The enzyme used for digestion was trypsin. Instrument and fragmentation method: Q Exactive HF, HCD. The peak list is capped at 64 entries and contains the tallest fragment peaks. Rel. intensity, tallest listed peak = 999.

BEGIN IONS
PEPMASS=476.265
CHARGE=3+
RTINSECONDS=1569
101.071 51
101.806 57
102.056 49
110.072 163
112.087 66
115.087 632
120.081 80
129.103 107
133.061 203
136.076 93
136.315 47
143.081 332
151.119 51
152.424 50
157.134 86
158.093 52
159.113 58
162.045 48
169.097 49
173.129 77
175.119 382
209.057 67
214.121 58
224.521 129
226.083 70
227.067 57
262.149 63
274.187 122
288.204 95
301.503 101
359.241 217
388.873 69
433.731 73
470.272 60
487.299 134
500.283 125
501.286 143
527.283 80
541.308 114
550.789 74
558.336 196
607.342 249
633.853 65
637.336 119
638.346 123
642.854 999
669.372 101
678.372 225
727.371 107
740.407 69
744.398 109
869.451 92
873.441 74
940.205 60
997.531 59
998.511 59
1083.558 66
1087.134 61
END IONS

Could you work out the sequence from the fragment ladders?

Precursor m/z 476.265, charge 3+, neutral mass 1425.773 Da.

For the y series, read from the C-terminus and start from water plus a proton (19.018):
y1 175.119: +156.101 = R
y2 288.204: +113.085 = L/I
y3 359.241: +71.037 = A
y4 487.299: +128.058 = Q
y5 558.336: +71.037 = A
y(n) 744.398: +186.062 = a gap that fits W, or A + D, or E + G (order open)
y(n) 873.441: +129.043 = E
What is left from the last y ion to MH+: 553.34 = residues left unassigned

Reading the b ions from the N-terminus, with a proton (1.007) as the start:
b2 143.081: +142.074 = tentatively A + A
b3 214.121: +71.040 = A
b(n) 740.407: +526.286 = residues left unassigned
b(n) 869.451: +129.044 = E

The complement of y 873.441 lies 340.23 from b 214.121: residues left unassigned
The complement of y 744.398 lies 57.02 from b 740.407: G

Result: [142.074 Da]A[340.23 Da]EGEAQALR, incomplete where a mass is shown. Leu and Ile weigh the same, so both are written L.

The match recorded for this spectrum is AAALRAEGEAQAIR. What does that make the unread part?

AA accounts for the 142.074 gap (calc. 142.074).
LRA accounts for the 340.23 gap (calc. 340.222).
Total: 1425.769 Da calculated, 1425.773 Da from the precursor.

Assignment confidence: 99%
Annotated peaks: 175.119 = y1; 288.204 = y2; 359.241 = y3; 487.299 = y4; 558.336 = y5; 744.398 = y7; 873.441 = y8; 550.789 = y10 2+; 607.342 = y11 2+; 642.854 = y12 2+; 678.372 = y13 2+; 143.081 = b2; 214.121 = b3; 740.407 = b8; 869.451 = b9; 158.093 = y1-NH3; 470.272 = y4-NH3; 541.308 = y5-NH3; 669.372 = y6-H2O; 727.371 = y7-NH3; 1083.558 = y10-NH3; 633.853 = y12-H2O 2+; 115.087 = a2; 101.071 = imm Q; 102.056 = imm E; 112.087 = imm R-NH3